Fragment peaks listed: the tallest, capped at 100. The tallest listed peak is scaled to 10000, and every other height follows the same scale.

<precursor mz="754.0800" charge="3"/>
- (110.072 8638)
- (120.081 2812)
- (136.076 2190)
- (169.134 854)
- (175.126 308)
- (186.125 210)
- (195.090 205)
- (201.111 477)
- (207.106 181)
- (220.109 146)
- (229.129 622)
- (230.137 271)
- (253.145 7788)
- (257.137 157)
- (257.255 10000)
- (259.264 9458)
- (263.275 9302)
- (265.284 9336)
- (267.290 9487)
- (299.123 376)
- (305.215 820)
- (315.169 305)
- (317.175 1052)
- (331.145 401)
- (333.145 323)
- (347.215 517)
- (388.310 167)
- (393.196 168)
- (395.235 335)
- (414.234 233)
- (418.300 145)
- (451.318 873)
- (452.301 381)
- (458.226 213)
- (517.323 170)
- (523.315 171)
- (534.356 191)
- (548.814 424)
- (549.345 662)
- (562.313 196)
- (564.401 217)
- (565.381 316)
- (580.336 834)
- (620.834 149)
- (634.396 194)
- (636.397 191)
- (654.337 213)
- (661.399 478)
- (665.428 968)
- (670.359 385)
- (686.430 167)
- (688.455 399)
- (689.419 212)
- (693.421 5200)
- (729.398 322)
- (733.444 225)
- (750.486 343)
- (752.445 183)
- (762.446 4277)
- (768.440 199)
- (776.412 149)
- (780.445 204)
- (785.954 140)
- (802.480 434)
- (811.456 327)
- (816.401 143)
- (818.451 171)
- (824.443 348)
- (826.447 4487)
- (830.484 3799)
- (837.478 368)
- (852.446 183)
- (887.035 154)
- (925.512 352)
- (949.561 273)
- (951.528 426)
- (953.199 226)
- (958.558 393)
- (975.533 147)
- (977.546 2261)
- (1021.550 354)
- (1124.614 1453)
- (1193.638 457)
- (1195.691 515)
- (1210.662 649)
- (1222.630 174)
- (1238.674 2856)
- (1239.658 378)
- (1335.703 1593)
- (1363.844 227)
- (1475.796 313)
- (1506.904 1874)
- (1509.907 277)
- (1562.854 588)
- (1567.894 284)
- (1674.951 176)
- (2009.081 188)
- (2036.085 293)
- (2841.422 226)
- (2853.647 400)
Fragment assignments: 451.318 y1, 729.398 y3, 826.447 y4, 925.512 y5, 523.315 b2, 580.336 b3, 693.421 b4, 830.484 b5, 977.546 b6, 1124.614 b7, 1238.674 b8, 1335.703 b9, 534.356 y2-64, 762.446 y4-64, 665.428 a4, 802.480 a5, 1210.662 a8, 110.072 imm H, 120.081 imm F, 305.215 whole tag
Top hit: (tmtpro)-FAGLHFFNPVPMM(ox)K(tmtpro) [low]; else (tmtpro)-FAGLHFFNPVPM(ox)MK(tmtpro) [low]
The site of the modification is ambiguous.
Observed mass: 2259.218 Da

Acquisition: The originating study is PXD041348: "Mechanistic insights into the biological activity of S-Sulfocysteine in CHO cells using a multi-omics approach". The sample is from Cricetulus griseus. Recorded for this sample: run type: fraction series; strain: CHO-K1 GS; material: cells; extract: tryptic peptides, high pH reversed-phase fraction; fraction: fraction 4. Proteolysis: trypsin. Mass spectrometer used: timsTOF Pro.